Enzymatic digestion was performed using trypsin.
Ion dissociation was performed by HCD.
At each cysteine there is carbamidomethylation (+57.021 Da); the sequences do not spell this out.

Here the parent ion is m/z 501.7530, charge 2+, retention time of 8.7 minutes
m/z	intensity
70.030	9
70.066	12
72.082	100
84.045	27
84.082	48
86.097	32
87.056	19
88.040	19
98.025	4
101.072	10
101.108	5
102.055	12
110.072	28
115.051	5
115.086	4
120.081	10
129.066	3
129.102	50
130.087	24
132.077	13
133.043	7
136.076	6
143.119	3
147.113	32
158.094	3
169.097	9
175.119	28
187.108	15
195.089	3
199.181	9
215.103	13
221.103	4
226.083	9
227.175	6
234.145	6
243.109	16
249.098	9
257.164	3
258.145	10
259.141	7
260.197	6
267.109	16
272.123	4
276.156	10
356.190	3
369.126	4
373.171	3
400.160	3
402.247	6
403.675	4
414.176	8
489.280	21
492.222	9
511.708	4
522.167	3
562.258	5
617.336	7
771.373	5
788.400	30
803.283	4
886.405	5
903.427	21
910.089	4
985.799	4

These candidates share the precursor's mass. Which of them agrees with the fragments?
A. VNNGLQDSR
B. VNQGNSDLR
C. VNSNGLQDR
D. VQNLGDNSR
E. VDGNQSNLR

The peptide is VDGNQSNLR (E). Matched fragment ions of the b and y series: 2 for A, 2 for B, 2 for C, 2 for D and 8 for E.

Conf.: 0.99
Peaks accounted for:
ion	m/z
y1	175.119
y3	402.247
y4	489.280
y5	617.336
y7	788.400
y8	903.427
b2	215.103
b3	272.123
y1-NH3	158.094
y7-NH3	771.373
y8-NH3	886.405
a2	187.108
imm. V	72.082
imm. Q-NH3	84.045
imm. L/I	86.097
imm. N	87.056
imm. D	88.040
imm. Q	101.072